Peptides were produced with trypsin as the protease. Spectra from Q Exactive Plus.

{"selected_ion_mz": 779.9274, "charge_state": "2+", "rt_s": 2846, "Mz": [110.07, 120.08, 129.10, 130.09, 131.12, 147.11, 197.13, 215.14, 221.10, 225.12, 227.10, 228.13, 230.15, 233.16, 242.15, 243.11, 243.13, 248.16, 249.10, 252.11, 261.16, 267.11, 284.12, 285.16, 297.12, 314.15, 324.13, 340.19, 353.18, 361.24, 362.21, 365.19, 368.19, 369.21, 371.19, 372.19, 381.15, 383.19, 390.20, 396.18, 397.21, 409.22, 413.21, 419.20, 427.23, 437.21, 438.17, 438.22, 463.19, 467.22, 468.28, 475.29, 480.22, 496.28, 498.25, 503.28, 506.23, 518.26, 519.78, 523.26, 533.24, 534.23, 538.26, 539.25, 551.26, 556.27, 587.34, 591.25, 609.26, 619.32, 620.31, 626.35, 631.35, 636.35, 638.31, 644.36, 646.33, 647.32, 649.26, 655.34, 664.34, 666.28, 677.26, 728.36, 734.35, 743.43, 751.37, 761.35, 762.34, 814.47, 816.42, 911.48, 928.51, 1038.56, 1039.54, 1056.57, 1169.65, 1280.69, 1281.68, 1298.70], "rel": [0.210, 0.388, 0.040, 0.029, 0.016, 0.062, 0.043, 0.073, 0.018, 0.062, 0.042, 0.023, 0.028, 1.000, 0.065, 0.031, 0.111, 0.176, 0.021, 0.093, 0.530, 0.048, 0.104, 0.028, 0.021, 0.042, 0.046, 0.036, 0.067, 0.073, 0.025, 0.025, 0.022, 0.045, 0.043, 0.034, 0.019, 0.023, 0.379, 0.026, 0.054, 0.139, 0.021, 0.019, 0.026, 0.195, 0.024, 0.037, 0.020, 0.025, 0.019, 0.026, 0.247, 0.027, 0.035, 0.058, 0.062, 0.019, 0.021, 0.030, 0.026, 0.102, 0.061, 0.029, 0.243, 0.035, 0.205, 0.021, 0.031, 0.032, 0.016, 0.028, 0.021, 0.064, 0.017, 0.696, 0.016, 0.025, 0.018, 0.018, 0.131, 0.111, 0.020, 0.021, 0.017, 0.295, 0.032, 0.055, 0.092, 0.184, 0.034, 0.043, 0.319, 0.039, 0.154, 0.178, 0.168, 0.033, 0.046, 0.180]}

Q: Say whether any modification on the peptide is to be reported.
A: No, nothing to report.

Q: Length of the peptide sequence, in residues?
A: 14 residues.

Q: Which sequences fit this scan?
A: {"FIELQNAVGPEITK": "99%"}

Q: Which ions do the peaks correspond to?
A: 120.08 is imm F | 129.10 is y1-H2O | 130.09 is y1-NH3 | 147.11 is y1 | 197.13 is int IT-H2O | 215.14 is int IT | 225.12 is int IE-H2O | 227.10 is int PE | 228.13 is int AVG | 230.15 is y2-H2O | 233.16 is a2 | 242.15 is int LQ | 243.11 is int QN | 243.13 is int IE | 248.16 is y2 | 261.16 is b2 | 284.12 is int GPE | 285.16 is int NAV | 314.15 is int QNA | 340.19 is int PEI | 353.18 is int ELQ-H2O | 361.24 is y3 | 362.21 is a3 | 371.19 is int ELQ | 372.19 is b3-H2O | 383.19 is int VGPE | 390.20 is b3 | 397.21 is int GPEI | 413.21 is int QNAV | 427.23 is int LQNA | 475.29 is a4 | 503.28 is b4 | 519.78 is y10-H2O++ | 587.34 is y5 | 626.35 is y6-H2O | 631.35 is b5 | 644.36 is y6 | 728.36 is b6-NH3 | 743.43 is y7 | 814.47 is y8 | 816.42 is b7 | 911.48 is y9-NH3 | 928.51 is y9 | 1038.56 is y10-H2O | 1039.54 is y10-NH3 | 1056.57 is y10 | 1169.65 is y11 | 1280.69 is y12-H2O | 1281.68 is y12-NH3 | 1298.70 is y12